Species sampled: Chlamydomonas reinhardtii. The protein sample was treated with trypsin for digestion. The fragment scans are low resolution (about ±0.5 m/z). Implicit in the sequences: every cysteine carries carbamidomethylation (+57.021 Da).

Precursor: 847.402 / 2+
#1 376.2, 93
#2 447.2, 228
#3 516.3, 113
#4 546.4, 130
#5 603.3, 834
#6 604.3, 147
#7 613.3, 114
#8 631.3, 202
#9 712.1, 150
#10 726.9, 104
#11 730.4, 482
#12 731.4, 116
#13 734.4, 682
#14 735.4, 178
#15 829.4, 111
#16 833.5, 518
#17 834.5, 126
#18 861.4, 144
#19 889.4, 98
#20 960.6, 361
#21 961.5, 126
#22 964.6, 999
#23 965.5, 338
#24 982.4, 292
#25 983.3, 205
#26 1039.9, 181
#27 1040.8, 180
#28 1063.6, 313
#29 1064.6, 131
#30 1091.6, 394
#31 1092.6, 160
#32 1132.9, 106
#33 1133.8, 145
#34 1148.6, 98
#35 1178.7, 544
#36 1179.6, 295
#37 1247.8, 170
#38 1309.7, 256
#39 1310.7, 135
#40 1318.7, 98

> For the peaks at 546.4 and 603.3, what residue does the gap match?
That is a gap of 56.9, so it matches glycine (G) (residue mass 57.0).

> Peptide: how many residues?
A total of 17 residues.

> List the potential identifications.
{"VGDLMDVMVMGVADGGK": 0.99}

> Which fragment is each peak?
964.6 [y10], 603.3 [y7], 734.4 [y8], 1178.7 [y12], 833.5 [y9], 730.4 [b7], 1091.6 [b10], 960.6 [b9], 965.5 [y10 M+1], 1063.6 [y11], 1179.6 [y12 M+1], 1309.7 [y13], 447.2 [y5], 631.3 [b6], 735.4 [y8 M+1], 1247.8 [b12], 1092.6 [b10 M+1], 712.1 [y14 2+], 604.3 [y7 M+1], 861.4 [b8], 1310.7 [y13 M+1], 1064.6 [y11 M+1], 546.4 [y6], 834.5 [y9 M+1], 961.5 [b9 M+1], 731.4 [b7 M+1], 613.3 [b6-H2O], 516.3 [b5], 1318.7 [b13], 1148.6 [b11], 376.2 [y4]

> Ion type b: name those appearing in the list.
b5, b6, b7, b8, b9, b10, b11, b12 and b13.

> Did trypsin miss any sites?
No, none.

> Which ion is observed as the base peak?
You are looking at y10 at m/z 964.6, which corresponds to the last 10 residues (MVMGVADGGK), charge 1+.

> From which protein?
polyribonucleotide nucleotidyltransferase (PNP, Q1G2Y1), residues 777 to 793; number of other genes with the same peptide: 1.